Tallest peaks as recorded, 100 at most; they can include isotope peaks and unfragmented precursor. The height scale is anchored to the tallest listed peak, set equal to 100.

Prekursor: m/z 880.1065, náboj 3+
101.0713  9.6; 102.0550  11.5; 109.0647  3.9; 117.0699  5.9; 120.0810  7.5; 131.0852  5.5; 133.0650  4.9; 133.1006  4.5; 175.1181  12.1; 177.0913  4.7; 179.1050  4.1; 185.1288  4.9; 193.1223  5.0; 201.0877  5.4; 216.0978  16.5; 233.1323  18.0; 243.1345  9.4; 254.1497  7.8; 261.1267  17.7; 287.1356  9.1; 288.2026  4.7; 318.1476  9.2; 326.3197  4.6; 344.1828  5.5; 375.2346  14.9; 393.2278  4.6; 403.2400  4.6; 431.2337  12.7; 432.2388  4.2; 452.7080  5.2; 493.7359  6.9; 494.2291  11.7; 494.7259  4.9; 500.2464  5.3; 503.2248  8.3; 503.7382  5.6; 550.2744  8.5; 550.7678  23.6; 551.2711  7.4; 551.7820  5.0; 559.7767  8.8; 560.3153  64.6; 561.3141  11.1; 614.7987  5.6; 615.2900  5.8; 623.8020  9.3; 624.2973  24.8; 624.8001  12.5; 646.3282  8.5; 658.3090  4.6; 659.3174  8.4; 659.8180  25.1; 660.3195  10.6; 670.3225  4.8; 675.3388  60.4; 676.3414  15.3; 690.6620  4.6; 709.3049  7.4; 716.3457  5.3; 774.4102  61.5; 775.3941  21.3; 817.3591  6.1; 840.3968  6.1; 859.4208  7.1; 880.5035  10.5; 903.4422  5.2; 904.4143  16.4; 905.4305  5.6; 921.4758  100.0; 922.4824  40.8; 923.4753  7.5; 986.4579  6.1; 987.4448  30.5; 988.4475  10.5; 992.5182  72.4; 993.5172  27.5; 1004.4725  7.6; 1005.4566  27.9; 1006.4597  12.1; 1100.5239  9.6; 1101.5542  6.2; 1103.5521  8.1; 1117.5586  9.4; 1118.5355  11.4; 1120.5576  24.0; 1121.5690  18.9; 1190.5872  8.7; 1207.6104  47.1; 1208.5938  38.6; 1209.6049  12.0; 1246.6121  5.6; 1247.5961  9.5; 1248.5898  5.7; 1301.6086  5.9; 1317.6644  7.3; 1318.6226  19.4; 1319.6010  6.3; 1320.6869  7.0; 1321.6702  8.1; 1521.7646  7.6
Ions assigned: y1 +R (175.1181), y2 +L (288.2026), y3 +S (375.2346), y5 +GQ (560.3153), y6 +D (675.3388), y7 +V (774.4102), y8 +F (921.4758), y9 +A (992.5182), y10 +Q (1120.5576), y11 +S (1207.6104), y12 +L (1320.6869), b2 +M(ox)L (261.1267), b3 +G (318.1476), b4 +L (431.2337), b6 +SQ (646.3282), b8 +EQ(deam) (904.4143), b9 +T (1005.4566), b10 +I (1118.5355), b11 +E (1247.5961), b12 +A (1318.6226), y6-NH3 (658.3090), y10-NH3 (1103.5521), y10-H2O²⁺ (551.7820), y11-NH3 (1190.5872), b3-CH4SO (254.1497), b5-H2O (500.2464), b9-H2O (987.4448), b10-H2O (1100.5239), b12-NH3 (1301.6086), a2 (233.1323), a4 (403.2400), int. AL (185.1288), int. EA (201.0877), int. SQ (216.0978), int. IE (243.1345), int. SQA (287.1356), int. Q(deam)TI (344.1828), imm Q (101.0713), imm E (102.0550), imm F (120.0810), b4 13C (432.2388), y5 13C (561.3141), y6 13C (676.3414), y8 13C (922.4824), b9-H2O 13C (988.4475), y9 13C (993.5172), b9 13C (1006.4597), y10 13C (1121.5690), b11 13C (1248.5898)
Peptide call: M(ox)LGLSQEQ(deam)TIEALSQAFVDGQSLR [leaning, 70%]; else M(ox)LGLSQ(deam)EQTIEALSQAFVDGQSLR [doubtful, 25%]
Protein: Probable 2-methylcitrate dehydratase (PDH1, Q12428) | Species: Saccharomyces cerevisiae

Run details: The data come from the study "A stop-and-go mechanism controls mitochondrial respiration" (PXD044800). Source organism: Saccharomyces cerevisiae. The peptides come from proteins digested with trypsin. MS/MS acquired on Orbitrap Exploris 480.